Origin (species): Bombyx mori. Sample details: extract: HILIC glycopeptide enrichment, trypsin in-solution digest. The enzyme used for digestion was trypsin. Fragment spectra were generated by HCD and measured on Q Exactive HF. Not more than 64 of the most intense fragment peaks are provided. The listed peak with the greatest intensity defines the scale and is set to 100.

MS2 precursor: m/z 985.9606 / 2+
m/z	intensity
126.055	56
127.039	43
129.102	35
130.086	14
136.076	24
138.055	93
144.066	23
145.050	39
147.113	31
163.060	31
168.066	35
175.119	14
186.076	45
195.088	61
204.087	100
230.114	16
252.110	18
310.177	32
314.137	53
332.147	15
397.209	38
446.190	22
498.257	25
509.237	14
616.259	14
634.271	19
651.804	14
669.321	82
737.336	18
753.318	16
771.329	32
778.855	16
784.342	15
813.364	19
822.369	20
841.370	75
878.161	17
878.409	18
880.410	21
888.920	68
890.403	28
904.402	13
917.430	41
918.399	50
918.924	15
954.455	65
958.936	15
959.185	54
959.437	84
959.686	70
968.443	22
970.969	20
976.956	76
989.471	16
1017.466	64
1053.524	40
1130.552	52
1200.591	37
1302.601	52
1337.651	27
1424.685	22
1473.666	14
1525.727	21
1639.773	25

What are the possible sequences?
HGHNTSHFVLGDGNTSYK - confident, 99%

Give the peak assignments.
[(147.113, "y1 +K"), (310.177, "y2 +Y"), (397.209, "y3 +S"), (498.257, "y4 +T"), (669.321, "y6 +GN"), (784.342, "y7 +D"), (841.370, "y8 +G"), (954.455, "y9 +L"), (1053.524, "y10 +V"), (1200.591, "y11 +F"), (1337.651, "y12 +H"), (1424.685, "y13 +S"), (1525.727, "y14 +T"), (1639.773, "y15 +N"), (888.920, "y16 2+ +H"), (917.430, "y17 2+ +G"), (195.088, "b2 +HG"), (332.147, "b3 +H"), (446.190, "b4 +N"), (634.271, "b6 +TS"), (771.329, "b7 +H"), (918.399, "b8 +F"), (1017.466, "b9 +V"), (509.237, "b9 2+"), (1130.552, "b10 +L"), (1302.601, "b12 +GD"), (651.804, "b12 2+"), (1473.666, "b14 +GN"), (737.336, "b14 2+"), (129.102, "y1-H2O"), (130.086, "y1-NH3"), (880.410, "y16-NH3 2+"), (314.137, "b3-H2O"), (616.259, "b6-H2O"), (753.318, "b7-H2O"), (778.855, "b15-H2O 2+"), (822.369, "b16-H2O 2+"), (904.402, "b17-NH3 2+"), (890.403, "a8"), (989.471, "a9"), (976.956, "p-H2O 2+"), (252.110, "HN internal"), (136.076, "imm Y")]